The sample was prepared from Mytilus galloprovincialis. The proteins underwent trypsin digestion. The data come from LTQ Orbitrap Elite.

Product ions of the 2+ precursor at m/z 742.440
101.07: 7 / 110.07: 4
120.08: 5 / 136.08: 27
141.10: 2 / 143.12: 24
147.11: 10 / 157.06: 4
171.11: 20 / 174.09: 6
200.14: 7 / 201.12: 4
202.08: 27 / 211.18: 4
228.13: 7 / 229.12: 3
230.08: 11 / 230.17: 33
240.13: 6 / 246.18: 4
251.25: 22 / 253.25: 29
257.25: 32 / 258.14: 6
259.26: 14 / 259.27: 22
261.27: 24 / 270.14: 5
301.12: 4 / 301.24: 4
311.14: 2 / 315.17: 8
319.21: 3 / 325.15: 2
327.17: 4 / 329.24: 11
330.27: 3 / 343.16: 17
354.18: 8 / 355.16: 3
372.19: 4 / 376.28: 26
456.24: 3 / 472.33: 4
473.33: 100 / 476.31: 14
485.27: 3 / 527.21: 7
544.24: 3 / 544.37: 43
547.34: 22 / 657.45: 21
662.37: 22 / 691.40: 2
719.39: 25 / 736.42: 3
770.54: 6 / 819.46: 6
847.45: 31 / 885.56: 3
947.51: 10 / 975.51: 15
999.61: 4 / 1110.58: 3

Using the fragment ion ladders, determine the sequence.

Precursor at m/z 742.440 and 2+, hence neutral mass 1482.865 Da.

y ions read from the C-terminal end; the starting point is water plus a proton (19.018):
y1 376.28: +357.26 = K(+229.16)
y2 473.33: +97.05 = P
y3 544.37: +71.04 = A
y4 657.45: +113.08 = L/I
y5 770.54: +113.09 = L/I
y6 885.56: +115.02 = D
y7 999.61: +114.05 = N
Last y -> MH+ (whole peptide): 484.26 = unidentified residues

Start at 1.007 (a proton) and follow the b series from the N-terminus:
b2 171.11: +170.10 = a gap that may be A + V, or G + L/I (this step gives no order)
b3 258.14: +87.03 = S
b4 372.19: +114.05 = N
b5 485.27: +113.08 = L/I

Partial sequence: [170.10 Da]SNLNDLLAPK[+229.1629]. L is written for L/I.

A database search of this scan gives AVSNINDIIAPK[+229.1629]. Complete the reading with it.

AV accounts for the 170.10 gap (calc. 170.106).
Peptide mass: 1482.861 Da (calculated).

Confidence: 99%
Peak annotations:
376.28 → y1
473.33 → y2
544.37 → y3
657.45 → y4
770.54 → y5
885.56 → y6
999.61 → y7
171.11 → b2
258.14 → b3
372.19 → b4
485.27 → b5
240.13 → b3-H2O
354.18 → b4-H2O
355.16 → b4-NH3
143.12 → a2
315.17 → internal SNI
343.16 → internal IND
456.24 → internal INDI
230.17 → tag ion